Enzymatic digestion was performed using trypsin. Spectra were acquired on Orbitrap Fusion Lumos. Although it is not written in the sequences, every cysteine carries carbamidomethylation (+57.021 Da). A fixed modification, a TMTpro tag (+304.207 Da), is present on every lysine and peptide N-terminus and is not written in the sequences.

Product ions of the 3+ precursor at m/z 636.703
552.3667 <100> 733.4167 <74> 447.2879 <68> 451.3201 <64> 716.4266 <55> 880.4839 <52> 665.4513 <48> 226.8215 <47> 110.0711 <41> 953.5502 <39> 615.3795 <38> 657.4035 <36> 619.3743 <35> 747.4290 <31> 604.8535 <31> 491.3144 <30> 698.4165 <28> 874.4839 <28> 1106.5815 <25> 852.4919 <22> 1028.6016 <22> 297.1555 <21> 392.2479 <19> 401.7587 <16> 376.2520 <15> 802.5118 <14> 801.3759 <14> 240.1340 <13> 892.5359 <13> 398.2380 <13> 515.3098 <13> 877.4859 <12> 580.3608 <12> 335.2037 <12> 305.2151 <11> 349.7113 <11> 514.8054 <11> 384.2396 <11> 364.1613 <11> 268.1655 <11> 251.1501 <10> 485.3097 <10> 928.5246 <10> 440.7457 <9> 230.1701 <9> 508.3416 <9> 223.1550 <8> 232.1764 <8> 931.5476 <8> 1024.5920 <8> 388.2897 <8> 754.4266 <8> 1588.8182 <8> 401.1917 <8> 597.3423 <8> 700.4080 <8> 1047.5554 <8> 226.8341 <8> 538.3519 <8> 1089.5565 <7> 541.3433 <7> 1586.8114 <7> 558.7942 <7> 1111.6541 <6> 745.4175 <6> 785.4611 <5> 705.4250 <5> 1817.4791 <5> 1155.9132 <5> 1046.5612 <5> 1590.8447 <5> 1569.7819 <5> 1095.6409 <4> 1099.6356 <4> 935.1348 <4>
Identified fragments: 451.3201: y1, 552.3667: y2, 665.4513: y3, 802.5118: y4, 401.7587: y4^2, 931.5476: y5, 1028.6016: y6, 514.8054: y6^2, 392.2479: b1, 491.3144: b2, 619.3743: b3, 733.4167: b4, 880.4839: b5, 1106.5815: b7, 1089.5565: b7-NH3, 705.4250: a4, 852.4919: a5, 223.1550: HI-CO internal, 251.1501: HI internal, 364.1613: PEH internal, 110.0711: immonium H, 305.2151: whole tag, 515.3098: y6^2 13C
Likeliest peptide: SVQNFPEHITK (confidence 90%)
Modified residues: only the fixed ones
Molecular formula: C74[13C]14H140N18[15N]4O24
Monoisotopic mass: 1907.0762 Da
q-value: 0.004
Protein match: 3-dehydroquinate synthetase (aroB, Q6MHP3)
Protein positions: 58-68
Measured neutral mass: 1907.087 Da
Order not fixed by the main ion series: none